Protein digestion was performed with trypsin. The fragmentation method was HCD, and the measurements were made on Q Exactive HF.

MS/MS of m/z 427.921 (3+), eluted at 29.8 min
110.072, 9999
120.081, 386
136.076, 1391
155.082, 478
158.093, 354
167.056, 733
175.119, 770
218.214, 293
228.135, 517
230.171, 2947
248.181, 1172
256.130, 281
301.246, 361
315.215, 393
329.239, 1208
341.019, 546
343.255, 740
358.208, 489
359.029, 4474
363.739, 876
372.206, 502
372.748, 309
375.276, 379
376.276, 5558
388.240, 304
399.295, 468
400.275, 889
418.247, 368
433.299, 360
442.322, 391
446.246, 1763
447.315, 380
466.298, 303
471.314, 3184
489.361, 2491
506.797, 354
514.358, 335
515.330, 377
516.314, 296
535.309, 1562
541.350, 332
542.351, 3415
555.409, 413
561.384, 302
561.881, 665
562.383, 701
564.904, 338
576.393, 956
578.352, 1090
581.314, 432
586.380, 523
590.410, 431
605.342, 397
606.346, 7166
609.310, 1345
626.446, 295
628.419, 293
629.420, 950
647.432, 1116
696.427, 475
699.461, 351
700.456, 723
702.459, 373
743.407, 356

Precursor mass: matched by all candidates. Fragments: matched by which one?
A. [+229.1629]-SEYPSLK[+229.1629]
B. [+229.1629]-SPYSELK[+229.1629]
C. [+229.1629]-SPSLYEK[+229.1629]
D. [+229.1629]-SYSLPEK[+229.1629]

The answer is A. Matches among the b and y ions: 5 for A, 2 for B, 1 for C and 1 for D.

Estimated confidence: 90%
Peak assignments: imm. Y = 136.076, whole tag = 230.171, y1 = 376.276, a2 = 418.247, b2 = 446.246, y2 = 489.361, y3 = 576.393, a3 = 581.314, b3 = 609.310